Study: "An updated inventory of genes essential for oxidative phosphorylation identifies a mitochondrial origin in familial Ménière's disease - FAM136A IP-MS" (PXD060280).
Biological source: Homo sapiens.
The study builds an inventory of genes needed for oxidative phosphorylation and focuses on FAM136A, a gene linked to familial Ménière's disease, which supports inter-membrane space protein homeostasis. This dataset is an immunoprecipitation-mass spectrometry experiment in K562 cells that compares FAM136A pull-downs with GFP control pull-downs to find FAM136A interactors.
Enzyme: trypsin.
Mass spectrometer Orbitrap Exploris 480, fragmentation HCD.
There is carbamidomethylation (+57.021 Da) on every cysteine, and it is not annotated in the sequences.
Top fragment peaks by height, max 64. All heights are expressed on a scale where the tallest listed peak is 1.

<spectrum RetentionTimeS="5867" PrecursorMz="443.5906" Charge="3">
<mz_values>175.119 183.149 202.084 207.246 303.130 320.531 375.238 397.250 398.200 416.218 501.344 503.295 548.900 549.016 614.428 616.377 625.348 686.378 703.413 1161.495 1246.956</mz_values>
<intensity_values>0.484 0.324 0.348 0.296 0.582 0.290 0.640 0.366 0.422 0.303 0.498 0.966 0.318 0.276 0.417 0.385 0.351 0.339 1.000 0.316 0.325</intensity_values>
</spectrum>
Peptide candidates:
1. SNTLPISLQSIR (almost certain)
Modified residues: none
Bonds covered: 8 of 11
Taxon: Homo sapiens
Precursor neutral mass: 1327.750 Da
Residues the ladder does not order: S1-N2, P5-I6, S10-I11
Peak annotations:
- y6, 703.413
- y4, 503.295
- y3, 375.238
- b3, 303.130
- y1, 175.119
- b4-H2O, 398.200
- y5, 616.377
- b2, 202.084
- y6-NH3, 686.378
- b4, 416.218